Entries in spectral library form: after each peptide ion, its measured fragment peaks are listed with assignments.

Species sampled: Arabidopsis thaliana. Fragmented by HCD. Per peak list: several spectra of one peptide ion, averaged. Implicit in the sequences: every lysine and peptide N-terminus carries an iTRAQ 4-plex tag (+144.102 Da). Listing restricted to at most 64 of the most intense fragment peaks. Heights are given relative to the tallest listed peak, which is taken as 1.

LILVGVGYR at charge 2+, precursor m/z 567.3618
101.088 / 0.03
129.102 / 0.04 internal VG-CO
136.076 / 0.23 imm(Y)
144.108 / 0.02
145.109 / 1.00 intact tag
157.097 / 0.03 internal VG
157.108 / 0.03 y1-H2O
158.092 / 0.21 y1-NH3
175.119 / 0.32 y1
185.165 / 0.06 internal LV-CO
193.097 / 0.21 internal GY-CO
199.181 / 0.12 internal IL-CO
206.093 / 0.05
213.160 / 0.05 internal LV
214.119 / 0.05 internal GVG
215.113 / 0.03
221.092 / 0.06 internal GY
227.175 / 0.15 internal IL
230.199 / 0.25 a1
256.165 / 0.02 internal VGV
258.194 / 0.56 b1
270.181 / 0.11 internal LVG
275.139 / 0.03
278.151 / 0.02
281.222 / 0.02
291.215 / 0.06
313.187 / 0.02 internal VGVG
321.155 / 0.09 y2-NH3
322.249 / 0.02
327.201 / 0.02
338.182 / 0.03 y2
340.260 / 0.04
341.255 / 0.04
343.283 / 0.05 a2
349.187 / 0.07
355.270 / 0.02
360.166 / 0.02
369.250 / 0.03 internal LVGV
370.296 / 0.03
371.278 / 0.31 b2
377.183 / 0.04 internal GVGY
378.177 / 0.19 y3-NH3
383.265 / 0.05 internal ILVG
395.205 / 0.05 y3
435.199 / 0.01
445.782 / 0.02
448.255 / 0.02
456.366 / 0.07 a3
477.246 / 0.05 y4-NH3
484.361 / 0.16 b3
494.272 / 0.04 y4
516.255 / 0.04
534.267 / 0.09 y5-NH3
551.293 / 0.22 y5
583.431 / 0.02 b4
633.335 / 0.03 y6-NH3
640.452 / 0.05 b5
650.361 / 0.27 y6
746.427 / 0.02 y7-NH3
763.445 / 0.28 y7
876.530 / 0.25 y8
989.615 / 0.26
Probability correct: 99%

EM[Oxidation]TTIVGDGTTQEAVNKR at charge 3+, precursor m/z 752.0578
145.109 / 0.38 intact tag
157.098 / 0.06 internal VG
167.081 / 0.09
173.056 / 0.08 internal GD
175.119 / 0.27 y1
185.092 / 0.15
187.145 / 0.12
228.182 / 0.07
230.076 / 0.06 internal GDG
230.112 / 0.10 internal TQ
242.113 / 0.07
246.157 / 0.29 a1
256.092 / 0.07
258.107 / 0.06 internal QE
272.124 / 0.06 internal VGD
274.152 / 0.36 b1
298.176 / 0.08
303.137 / 0.07
313.115 / 0.08
357.189 / 0.09 b2-CH4SO
366.237 / 0.17 y5(2+)
387.251 / 0.08 internal NK
421.187 / 0.12 b2
440.225 / 0.11
445.800 / 1.00
447.321 / 0.06 y2
486.274 / 0.14 y7-NH3(2+)
494.789 / 0.06 y7(2+)
497.246 / 0.07
501.324 / 0.06
504.224 / 0.08 b3-H2O
522.238 / 0.06 b3
523.262 / 0.10
541.275 / 0.28
544.332 / 0.11 y3-NH3
545.307 / 0.10 y8(2+)
559.284 / 0.14 b4-CH4SO
561.245 / 0.09
561.359 / 0.17 y3
579.256 / 0.09
587.263 / 0.09
605.272 / 0.30 b4-H2O
623.283 / 0.33 b4
624.332 / 0.19
624.848 / 0.12
643.400 / 0.08 y4-NH3
654.358 / 0.16
660.428 / 0.18 y4
671.425 / 0.07
672.372 / 0.14 b5-CH4SO
710.370 / 0.09 y12(2+)
714.444 / 0.10 y5-NH3
718.357 / 0.23 b5-H2O
731.465 / 0.45 y5
736.369 / 0.27 b5
759.908 / 0.06 y13(2+)
771.433 / 0.10 b6-CH4SO
835.440 / 0.11 b6
860.507 / 0.29 y6
971.537 / 0.08 y7-NH3
988.569 / 0.15 y7
1089.614 / 0.15 y8
1247.669 / 0.09 y10
1419.732 / 0.06 y12
Probability correct: 99%